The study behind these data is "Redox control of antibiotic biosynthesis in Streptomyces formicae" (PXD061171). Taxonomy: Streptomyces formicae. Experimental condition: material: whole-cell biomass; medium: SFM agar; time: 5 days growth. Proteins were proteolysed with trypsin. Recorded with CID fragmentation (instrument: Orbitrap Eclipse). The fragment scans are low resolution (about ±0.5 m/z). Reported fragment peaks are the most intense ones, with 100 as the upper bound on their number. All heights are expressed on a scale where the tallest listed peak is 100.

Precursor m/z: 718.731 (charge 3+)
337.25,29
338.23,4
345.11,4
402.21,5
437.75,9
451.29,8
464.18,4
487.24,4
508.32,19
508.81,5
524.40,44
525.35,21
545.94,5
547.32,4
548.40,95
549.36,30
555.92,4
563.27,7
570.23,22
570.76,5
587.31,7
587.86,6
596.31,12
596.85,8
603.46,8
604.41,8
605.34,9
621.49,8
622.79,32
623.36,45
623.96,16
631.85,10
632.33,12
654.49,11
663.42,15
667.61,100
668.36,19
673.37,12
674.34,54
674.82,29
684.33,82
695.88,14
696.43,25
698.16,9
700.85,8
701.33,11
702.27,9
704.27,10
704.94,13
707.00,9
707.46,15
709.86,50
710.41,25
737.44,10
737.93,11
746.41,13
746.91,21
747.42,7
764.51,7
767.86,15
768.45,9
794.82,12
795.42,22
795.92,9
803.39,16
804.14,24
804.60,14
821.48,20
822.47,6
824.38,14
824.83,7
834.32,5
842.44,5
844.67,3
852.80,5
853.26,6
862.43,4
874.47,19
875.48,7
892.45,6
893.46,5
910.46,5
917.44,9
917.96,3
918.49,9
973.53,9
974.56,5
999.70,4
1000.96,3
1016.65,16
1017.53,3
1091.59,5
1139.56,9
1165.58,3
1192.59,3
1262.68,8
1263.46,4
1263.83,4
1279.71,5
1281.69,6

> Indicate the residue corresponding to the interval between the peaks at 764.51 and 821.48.
Observed difference: 56.97. Matching residue: glycine (G). Residue mass: 57.02.

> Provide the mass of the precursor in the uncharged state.
Using (m/z − 1.00728) × 3, the mass is 2153.171 Da.

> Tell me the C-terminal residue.
That is lysine (K).

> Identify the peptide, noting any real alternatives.
[+304.2071]-DEVTLDLTAAGTDPK[+304.2071] (near certain, 99%)

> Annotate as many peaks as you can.
451.29	y1+
545.94	b7++
548.40	y2+
596.31	b8++
622.79	b9-H2O++
632.33	b9++
663.42	y3+
667.61	b10++
695.88	b11++
737.44	b12-H2O++
746.41	b12++ or y4-H2O+
764.51	y4+
803.39	y13++ or y5-H2O+
821.48	y5+
822.47	y5+ 13C
862.43	b5+
874.47	y6-H2O+
892.45	y6+
1262.68	b9+

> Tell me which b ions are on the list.
b5, b7, b8, b9, b10 and b11.

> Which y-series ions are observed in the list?
y1, y2, y3, y4, y5 and y6.